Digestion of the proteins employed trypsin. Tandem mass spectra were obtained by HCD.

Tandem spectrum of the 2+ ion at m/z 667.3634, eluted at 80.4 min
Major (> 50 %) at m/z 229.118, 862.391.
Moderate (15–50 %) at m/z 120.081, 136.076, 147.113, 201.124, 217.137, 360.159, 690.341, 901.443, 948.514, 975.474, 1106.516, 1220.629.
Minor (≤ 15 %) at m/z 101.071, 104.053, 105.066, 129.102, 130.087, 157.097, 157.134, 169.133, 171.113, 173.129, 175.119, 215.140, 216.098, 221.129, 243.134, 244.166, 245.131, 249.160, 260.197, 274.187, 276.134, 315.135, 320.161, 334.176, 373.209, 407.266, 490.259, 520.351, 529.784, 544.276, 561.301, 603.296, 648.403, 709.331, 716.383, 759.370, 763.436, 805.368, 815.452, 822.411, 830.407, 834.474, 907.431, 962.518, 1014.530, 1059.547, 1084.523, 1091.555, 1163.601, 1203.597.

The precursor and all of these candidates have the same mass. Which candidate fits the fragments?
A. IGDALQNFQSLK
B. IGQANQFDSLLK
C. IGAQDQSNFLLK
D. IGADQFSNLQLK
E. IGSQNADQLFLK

E, IGSQNADQLFLK. Matching b and y ions: 5 for A, 6 for B, 6 for C, 5 for D and 11 for E.

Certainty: firm
Annotated peaks: imm Q = 101.071 | imm F = 120.081 | y1-H2O = 129.102 | y1-NH3 = 130.087 | y1 = 147.113 | b2 = 171.113 | y2 = 260.197 | y3 = 407.266 | y4 = 520.351 | y9-H2O^2+ = 529.784 | y5 = 648.403 | y6 = 763.436 | y7 = 834.474 | y8 = 948.514 | y9-NH3 = 1059.547 | y10 = 1163.601 | y11-NH3 = 1203.597 | y11 = 1220.629
Likely co-fragmented peptide: DIMIGDEASEVR, charge 2, m/z 667.81; its peaks: y1 = 175.119 | b2 = 229.118 | y2 = 274.187 | b3 = 360.159 | y4 = 490.259 | y5 = 561.301 | y6 = 690.341 | y7 = 805.368 | y8 = 862.391 | y9 = 975.474 | y10 = 1106.516